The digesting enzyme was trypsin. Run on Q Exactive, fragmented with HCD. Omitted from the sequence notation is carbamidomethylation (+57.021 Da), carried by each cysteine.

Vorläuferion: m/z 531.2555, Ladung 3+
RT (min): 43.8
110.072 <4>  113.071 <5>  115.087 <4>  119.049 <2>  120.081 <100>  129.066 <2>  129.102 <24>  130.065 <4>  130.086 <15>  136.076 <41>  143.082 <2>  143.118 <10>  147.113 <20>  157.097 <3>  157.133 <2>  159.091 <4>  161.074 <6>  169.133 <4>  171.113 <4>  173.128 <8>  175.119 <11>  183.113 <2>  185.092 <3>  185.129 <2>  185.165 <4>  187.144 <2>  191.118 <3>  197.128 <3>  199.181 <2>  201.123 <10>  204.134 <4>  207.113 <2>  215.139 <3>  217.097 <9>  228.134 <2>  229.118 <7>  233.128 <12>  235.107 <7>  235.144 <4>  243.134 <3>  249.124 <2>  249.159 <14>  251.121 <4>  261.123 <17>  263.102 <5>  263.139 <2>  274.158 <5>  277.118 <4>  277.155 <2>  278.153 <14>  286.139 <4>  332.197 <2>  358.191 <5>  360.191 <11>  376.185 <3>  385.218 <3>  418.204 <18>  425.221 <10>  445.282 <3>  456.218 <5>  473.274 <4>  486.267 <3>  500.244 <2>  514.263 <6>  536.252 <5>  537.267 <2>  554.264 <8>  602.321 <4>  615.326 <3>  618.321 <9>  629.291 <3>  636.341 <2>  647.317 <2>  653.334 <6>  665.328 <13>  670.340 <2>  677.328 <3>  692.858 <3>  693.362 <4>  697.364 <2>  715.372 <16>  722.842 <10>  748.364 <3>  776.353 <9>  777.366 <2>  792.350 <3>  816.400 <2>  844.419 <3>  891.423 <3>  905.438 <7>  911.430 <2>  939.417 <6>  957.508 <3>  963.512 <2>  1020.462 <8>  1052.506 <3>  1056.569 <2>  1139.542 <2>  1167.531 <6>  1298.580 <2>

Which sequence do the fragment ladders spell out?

The 3+ precursor ion, m/z 531.2555, has neutral mass 1590.745 Da.

Start at 19.018 (water plus a proton) and follow the y series from the C-terminus:
y1 147.113: +128.095 = K
y2 278.153: +131.040 = M
y3 425.221: +147.068 = F
y4 554.264: +129.043 = E
y5 653.334: +99.070 = V
y6 816.400: +163.066 = Y
Gap between the last y ion and the whole peptide (MH+): 775.35 = an unread stretch

b series, N-terminal end first, starting from the mass of a proton (1.007):
b2 263.102: +262.095 = possibly D + F, or M + M
b3 376.185: +113.083 = L/I
b5 647.317: +271.132 = possibly D + R
b6 776.353: +129.036 = E
b7 939.417: +163.064 = Y
b9 1167.531: +228.114 = possibly D + L/I, or E + V
The gap from the last b ion to the whole peptide (MH+, less water) is 406.21, which corresponds to an unread stretch

That gives <gap 262.095>L<gap 271.132>EYVEFMK; these steps do not settle the rest. I and L are not distinguished.

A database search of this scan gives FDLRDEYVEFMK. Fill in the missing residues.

262.095: FD, 262.095 by calculation
271.132: RD, 271.128 by calculation
Peptide mass: 1590.739 Da (calculated).

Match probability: 0.99
Ion assignments:
| m/z | ion |
|---|---|
| 147.113 | y1 |
| 278.153 | y2 |
| 425.221 | y3 |
| 554.264 | y4 |
| 653.334 | y5 |
| 816.400 | y6 |
| 665.328 | y10^2 |
| 722.842 | y11^2 |
| 263.102 | b2 |
| 376.185 | b3 |
| 647.317 | b5 |
| 776.353 | b6 |
| 939.417 | b7 |
| 1167.531 | b9 |
| 129.102 | y1-H2O |
| 130.086 | y1-NH3 |
| 261.123 | y2-NH3 |
| 536.252 | y4-H2O |
| 235.107 | a2 |
| 748.364 | a6 |
| 911.430 | a7 |
| 1139.542 | a9 |
| 201.123 | internal DL-CO |
| 229.118 | internal DL |
| 235.144 | internal YV-CO |
| 249.124 | internal EF-CO |
| 263.139 | internal YV |
| 277.118 | internal EF |
| 385.218 | internal DLR |
| 500.244 | internal DLRD |
| 514.263 | internal LRDE |
| 120.081 | imm F |
| 136.076 | imm Y |